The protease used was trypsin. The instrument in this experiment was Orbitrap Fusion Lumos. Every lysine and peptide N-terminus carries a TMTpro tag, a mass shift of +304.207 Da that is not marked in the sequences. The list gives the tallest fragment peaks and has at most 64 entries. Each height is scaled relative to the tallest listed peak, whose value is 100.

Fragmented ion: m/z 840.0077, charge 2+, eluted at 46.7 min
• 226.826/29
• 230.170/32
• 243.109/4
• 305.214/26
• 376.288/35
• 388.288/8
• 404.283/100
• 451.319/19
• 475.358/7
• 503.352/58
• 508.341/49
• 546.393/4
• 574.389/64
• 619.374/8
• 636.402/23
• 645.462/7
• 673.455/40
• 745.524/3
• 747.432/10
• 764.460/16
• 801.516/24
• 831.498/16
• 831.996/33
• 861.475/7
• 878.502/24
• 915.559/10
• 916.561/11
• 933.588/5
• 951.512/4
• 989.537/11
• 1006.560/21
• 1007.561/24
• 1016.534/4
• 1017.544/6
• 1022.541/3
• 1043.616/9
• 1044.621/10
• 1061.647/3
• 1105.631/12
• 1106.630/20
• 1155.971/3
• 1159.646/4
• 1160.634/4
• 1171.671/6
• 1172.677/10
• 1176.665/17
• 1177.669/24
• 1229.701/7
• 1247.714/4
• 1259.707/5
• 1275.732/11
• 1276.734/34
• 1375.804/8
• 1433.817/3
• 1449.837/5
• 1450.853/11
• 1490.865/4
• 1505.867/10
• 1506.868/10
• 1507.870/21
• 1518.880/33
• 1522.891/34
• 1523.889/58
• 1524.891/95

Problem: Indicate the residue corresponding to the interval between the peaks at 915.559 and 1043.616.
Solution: Between the peaks lies a gap of 128.057, matching glutamine (Q), for which the residue mass is 128.059.

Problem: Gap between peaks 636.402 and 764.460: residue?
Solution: Observed 128.058, residue mass 128.059, matched to glutamine (Q).

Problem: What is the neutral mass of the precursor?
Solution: 1678.001 Da, where the mass equals 2 times (m/z − 1.00728).

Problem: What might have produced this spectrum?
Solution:
- VVAVQNQQGK, confident

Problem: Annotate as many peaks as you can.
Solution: QN internal 243.109; tag ion 305.214; a1 376.288; b1 404.283; y1 451.319; a2 475.358; b2 503.352; y2 508.341; a3 546.393; b3 574.389; y3-NH3 619.374; y3 636.402; a4 645.462; b4 673.455; y4-NH3 747.432; y4 764.460; b5 801.516; precursor-NH3²⁺ 831.498; y5-NH3 861.475; y5 878.502; b6 915.559; b6 13C 916.561; y6-NH3 989.537; y6 1006.560; y6 13C 1007.561; b7 1043.616; b7 13C 1044.621; y7 1105.631; y8-NH3 1159.646; b8 1171.671; y8 1176.665; y8 13C 1177.669; y9 1275.732

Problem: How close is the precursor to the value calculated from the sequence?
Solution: The deviation from the calculated m/z of 840.0084 is -0.9 ppm.